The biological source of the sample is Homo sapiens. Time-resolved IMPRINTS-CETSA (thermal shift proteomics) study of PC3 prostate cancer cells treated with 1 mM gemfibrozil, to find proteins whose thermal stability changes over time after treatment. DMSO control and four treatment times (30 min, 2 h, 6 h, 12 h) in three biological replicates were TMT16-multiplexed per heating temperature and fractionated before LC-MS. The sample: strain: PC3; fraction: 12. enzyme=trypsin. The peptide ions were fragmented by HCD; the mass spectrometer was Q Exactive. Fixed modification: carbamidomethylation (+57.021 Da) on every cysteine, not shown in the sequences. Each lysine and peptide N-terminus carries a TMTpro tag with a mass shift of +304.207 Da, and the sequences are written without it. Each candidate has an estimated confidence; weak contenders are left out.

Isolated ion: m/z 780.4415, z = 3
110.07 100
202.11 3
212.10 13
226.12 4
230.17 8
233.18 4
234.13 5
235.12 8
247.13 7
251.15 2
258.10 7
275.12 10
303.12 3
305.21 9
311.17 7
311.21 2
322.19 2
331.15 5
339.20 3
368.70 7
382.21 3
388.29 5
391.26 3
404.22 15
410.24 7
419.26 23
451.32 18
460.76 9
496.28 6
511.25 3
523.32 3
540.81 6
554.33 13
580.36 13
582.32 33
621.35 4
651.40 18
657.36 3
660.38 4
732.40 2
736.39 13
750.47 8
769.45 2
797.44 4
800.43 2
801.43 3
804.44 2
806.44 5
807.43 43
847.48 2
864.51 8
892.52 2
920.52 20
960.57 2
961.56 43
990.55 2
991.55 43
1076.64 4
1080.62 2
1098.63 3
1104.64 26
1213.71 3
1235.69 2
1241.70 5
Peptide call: NYPGAIAIHHPNVAEK
Conf.: 99%
Mods: only the fixed ones; Calculated mass: 2338.3043 Da; Precursor error: -0.7 ppm; Explained intensity: 83%; Backbone bonds with an ion: 14 of 15; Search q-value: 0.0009; Protein: Protease 1 (P15636); Location: 345-360; Protein's organism: Achromobacter lyticus; Neutral mass: 2338.303 Da; Specificity: one end was not made by the enzyme
Annotation: H immonium at 110.07 | int PN at 212.10 | int PGA at 226.12 | int HP at 235.12 | int HH-28 at 247.13 | int IH at 251.15 | int HH at 275.12 | intact tag at 305.21 | int PNV at 311.17 | int AIH at 322.19 | int PGAI at 339.20 | int PNVA at 382.21 | a1 at 391.26 | int PGAIA at 410.24 | b1 at 419.26 | y1 at 451.32 | int PNVAE at 511.25 | int PGAIAI at 523.32 | y7-18^2 at 540.81 | a2 at 554.33 | y2 at 580.36 | b2 at 582.32 | b9^2 at 621.35 | y3 at 651.40 | b4 at 736.39 | y4 at 750.47 | b5 at 807.43 | y5-17 at 847.48 | y5 at 864.51 | a6 at 892.52 | b6 at 920.52 | y6 at 961.56 | b7 at 991.55 | a8 at 1076.64 | y7-18 at 1080.62 | y7 at 1098.63 | b8 at 1104.64 | a9 at 1213.71 | y8 at 1235.69 | b9 at 1241.70